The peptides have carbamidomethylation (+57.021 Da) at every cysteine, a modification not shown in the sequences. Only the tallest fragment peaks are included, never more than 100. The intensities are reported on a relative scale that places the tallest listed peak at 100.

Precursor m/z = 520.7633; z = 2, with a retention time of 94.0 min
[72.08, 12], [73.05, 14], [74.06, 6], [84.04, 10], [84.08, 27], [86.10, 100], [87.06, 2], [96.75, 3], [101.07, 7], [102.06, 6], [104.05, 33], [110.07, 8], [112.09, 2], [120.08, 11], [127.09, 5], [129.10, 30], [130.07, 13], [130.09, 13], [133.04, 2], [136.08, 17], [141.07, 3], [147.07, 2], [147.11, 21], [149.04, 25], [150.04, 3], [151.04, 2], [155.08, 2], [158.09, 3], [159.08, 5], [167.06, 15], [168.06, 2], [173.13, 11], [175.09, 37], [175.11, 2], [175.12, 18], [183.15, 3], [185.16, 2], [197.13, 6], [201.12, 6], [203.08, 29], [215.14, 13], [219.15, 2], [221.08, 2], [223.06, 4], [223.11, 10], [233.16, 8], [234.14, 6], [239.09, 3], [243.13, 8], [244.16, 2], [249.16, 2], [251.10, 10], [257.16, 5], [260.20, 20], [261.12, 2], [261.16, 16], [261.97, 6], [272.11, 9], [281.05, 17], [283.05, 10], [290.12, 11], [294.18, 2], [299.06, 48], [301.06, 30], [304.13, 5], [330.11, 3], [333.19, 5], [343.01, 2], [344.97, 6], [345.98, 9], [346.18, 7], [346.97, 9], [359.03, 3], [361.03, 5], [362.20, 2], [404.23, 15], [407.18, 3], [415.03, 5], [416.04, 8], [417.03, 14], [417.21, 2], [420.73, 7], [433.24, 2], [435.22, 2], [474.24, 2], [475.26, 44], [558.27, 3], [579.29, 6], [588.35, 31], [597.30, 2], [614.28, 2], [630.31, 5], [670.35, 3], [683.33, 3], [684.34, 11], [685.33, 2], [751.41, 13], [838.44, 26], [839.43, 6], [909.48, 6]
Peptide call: MASYLAATGR
Certainty: 0.99
PTMs: none; Formula: C44H73N13O14S; Calculated monoisotopic mass: 1039.5121 Da; Bond coverage: 8 of 9; From protein: Aconitate hydratase, mitochondrial (TRIADDRAFT_35443, B3RMW1); Precursor neutral mass: 1039.512 Da; Order not shown by the fragments: T8-G9
What each peak is:
m/z 175.12: y1
m/z 333.19: y3
m/z 404.23: y4
m/z 475.26: y5
m/z 588.35: y6
m/z 751.41: y7
m/z 838.44: y8
m/z 909.48: y9
m/z 203.08: b2
m/z 290.12: b3
m/z 158.09: y1-NH3
m/z 272.11: b3-H2O
m/z 175.09: a2
m/z 435.22: internal ASYL
m/z 74.06: immonium T
m/z 86.10: immonium L/I
m/z 104.05: immonium M
m/z 112.09: immonium R-NH3
m/z 136.08: immonium Y

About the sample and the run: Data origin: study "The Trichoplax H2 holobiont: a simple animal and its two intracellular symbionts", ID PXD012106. Origin (species): Trichoplax sp. H2. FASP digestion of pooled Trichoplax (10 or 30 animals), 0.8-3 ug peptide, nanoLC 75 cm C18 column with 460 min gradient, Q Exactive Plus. Conditions of this sample: material: whole animals. The digest was prepared with trypsin. Ions fragmented via HCD.